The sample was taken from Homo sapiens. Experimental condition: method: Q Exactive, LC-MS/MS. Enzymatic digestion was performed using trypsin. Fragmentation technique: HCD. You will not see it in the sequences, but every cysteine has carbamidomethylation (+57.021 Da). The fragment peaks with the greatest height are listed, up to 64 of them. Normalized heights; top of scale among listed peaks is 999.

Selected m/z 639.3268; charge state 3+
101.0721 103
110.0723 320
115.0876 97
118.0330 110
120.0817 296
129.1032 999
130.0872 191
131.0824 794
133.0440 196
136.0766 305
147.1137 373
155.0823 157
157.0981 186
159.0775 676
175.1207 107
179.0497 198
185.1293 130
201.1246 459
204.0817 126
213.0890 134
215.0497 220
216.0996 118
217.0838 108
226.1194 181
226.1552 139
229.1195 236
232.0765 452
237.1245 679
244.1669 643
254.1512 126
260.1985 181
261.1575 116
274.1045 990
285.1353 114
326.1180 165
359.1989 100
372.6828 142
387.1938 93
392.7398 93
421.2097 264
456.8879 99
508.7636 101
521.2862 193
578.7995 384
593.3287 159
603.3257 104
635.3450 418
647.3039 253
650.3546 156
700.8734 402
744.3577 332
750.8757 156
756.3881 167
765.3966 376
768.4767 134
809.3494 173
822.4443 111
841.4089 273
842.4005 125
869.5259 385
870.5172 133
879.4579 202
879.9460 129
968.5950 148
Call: SADLQ[Deamidated]TNGCVTTARPVPK
Estimated probability: 0.98
Mods: deamidation on Q5 | Calculated monoisotopic mass: 1914.9469 Da | Intensity explained: 45% | Bonds covered: 11 of 17 | Protein match: Arsenite methyltransferase (AS3MT, Q9HBK9) | Residues the ladder does not order: S1-A2, G8-C9, T12-V16
Fragment ions: 147.1137 [y1], 244.1669 [y2], 768.4767 [y7], 869.5259 [y8], 968.5950 [y9], 593.3287 [y11++], 650.3546 [y12++], 700.8734 [y13++], 765.3966 [y14++], 879.4579 [y16++], 159.0775 [b2], 274.1045 [b3], 387.1938 [b4], 129.1032 [y1-H2O], 130.0872 [y1-NH3], 226.1552 [y2-H2O], 756.3881 [y14-H2O++], 131.0824 [a2], 133.0440 [C(cam) immonium]